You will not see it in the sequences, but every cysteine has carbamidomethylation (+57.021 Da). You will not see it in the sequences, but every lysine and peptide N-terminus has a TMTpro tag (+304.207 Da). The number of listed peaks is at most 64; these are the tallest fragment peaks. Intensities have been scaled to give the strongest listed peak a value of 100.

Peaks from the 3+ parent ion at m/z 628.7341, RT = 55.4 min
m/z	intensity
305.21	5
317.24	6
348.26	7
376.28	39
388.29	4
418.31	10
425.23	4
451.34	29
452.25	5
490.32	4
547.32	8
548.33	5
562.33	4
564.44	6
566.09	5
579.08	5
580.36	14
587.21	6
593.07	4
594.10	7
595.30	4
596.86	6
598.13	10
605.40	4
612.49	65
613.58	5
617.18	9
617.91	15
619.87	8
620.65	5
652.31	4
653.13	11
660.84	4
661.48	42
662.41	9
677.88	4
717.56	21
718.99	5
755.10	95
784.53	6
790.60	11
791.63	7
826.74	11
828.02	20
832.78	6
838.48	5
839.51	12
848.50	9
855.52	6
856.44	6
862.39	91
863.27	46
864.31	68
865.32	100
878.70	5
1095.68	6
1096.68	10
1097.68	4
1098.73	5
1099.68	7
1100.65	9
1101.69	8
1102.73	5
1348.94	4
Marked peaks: y1 (451.34), y2 (564.44), y3 (661.48), y7++ (677.88), y9++ (755.10), b1 (376.28), b4 (587.21), b7++ (612.49), b8++ (660.84), b9++ (717.56), a1 (348.26), y2-NH3 or y4++ (547.32), y1 M+1 (452.25), y3 M+1 (662.41)
Top candidate: APGGGFKPIK (99%)
Elemental formula: C70[13C]21H149N15[15N]6O20; Calculated monoisotopic mass: 1883.1814 Da; Backbone bonds with an ion: 6 of 9; Source protein: SH2 domain-containing adapter protein B (SHB, Q15464); Protein's organism: Homo sapiens; Residues whose order the peaks leave open: P2-G3, G5-K7

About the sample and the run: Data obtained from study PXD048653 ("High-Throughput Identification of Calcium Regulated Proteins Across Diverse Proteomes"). The material is from Homo sapiens. Proteome integral solubility alteration (PISA) thermal stability assays were used to find proteins whose thermostability changes with calcium, across human cell lysate, yeast lysate and mouse mitochondria. In these runs, HEK293T lysates treated with EGTA, calcium, magnesium or calcium plus magnesium were heated over a 42-62 °C gradient, and the soluble fractions were TMTpro-multiplexed and fractionated. HEK293T lysate mixed with EGTA, CaCl2, MgCl2 or both, heated 42-62 °C, soluble fraction collected; reduced, alkylated, SP3 cleanup, LysC/trypsin digestion, TMTpro labelling, fractionation; Orbitrap Eclipse LC-MS/MS. The sample: strain: HEK293T; material: cell lysate, soluble fraction after heating; treatment: thermal gradient 42-62 °C (PISA); fraction: 3. Proteins were digested with trypsin. Acquisition details: instrument Orbitrap Eclipse, fragmentation CID. Fragments were measured at unit resolution, so match them within 0.5 m/z.